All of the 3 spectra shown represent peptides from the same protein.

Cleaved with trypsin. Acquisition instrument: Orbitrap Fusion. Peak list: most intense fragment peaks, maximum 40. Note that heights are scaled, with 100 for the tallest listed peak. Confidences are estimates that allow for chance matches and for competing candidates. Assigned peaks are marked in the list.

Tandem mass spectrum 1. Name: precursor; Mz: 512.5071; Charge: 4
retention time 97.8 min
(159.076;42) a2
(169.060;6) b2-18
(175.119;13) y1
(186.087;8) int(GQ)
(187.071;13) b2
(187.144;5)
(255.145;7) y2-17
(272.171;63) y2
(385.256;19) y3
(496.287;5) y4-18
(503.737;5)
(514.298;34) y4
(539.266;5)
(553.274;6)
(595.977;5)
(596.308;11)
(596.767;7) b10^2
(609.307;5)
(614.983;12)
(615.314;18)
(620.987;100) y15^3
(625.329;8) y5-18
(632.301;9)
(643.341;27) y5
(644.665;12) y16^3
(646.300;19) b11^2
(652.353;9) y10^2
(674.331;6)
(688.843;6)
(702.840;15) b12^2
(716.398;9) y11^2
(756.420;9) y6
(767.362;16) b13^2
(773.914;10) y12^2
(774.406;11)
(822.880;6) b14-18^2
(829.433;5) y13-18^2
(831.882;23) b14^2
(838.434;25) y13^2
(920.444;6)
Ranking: {"DAGQEDKYREVLEEIPR": "99%"}

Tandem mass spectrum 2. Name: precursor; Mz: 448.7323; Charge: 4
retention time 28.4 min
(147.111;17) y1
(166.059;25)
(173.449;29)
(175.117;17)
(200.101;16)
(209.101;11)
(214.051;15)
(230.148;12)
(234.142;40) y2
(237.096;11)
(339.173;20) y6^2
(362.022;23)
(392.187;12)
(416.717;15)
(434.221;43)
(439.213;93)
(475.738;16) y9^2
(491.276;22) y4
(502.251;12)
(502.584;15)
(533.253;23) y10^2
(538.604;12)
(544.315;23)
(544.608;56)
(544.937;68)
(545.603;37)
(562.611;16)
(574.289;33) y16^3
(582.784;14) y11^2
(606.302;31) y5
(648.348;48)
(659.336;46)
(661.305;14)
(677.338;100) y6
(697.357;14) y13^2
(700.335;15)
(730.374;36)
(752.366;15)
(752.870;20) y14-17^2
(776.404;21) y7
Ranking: {"AAQQTKVDSSVADKESK": "99%"}

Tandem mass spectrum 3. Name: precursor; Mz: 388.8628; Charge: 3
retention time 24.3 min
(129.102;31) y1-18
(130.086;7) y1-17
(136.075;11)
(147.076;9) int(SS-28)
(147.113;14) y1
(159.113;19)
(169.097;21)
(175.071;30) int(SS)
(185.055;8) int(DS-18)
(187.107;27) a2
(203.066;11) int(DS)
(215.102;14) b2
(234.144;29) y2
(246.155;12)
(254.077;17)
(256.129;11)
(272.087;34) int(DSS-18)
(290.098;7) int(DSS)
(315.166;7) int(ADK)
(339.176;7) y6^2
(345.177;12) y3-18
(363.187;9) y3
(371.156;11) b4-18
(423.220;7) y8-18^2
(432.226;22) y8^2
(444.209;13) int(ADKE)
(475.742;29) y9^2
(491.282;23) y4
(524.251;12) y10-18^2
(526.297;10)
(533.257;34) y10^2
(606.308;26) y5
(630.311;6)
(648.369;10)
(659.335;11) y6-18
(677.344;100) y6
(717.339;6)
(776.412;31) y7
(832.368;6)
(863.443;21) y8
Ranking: {"VDSSVADKESK": "99%"}

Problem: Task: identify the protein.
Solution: Oxaloacetate decarboxylase alpha subunit (ABID13_002800, A0AA41K5X9, Enterocloster citroniae).

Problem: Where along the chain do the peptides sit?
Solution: DAGQEDKYREVLEEIPR (318-334), AAQQTKVDSSVADKESK (450-466), VDSSVADKESK (456-466).

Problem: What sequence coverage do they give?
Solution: Residue count: 34 covered of 470 total (7%).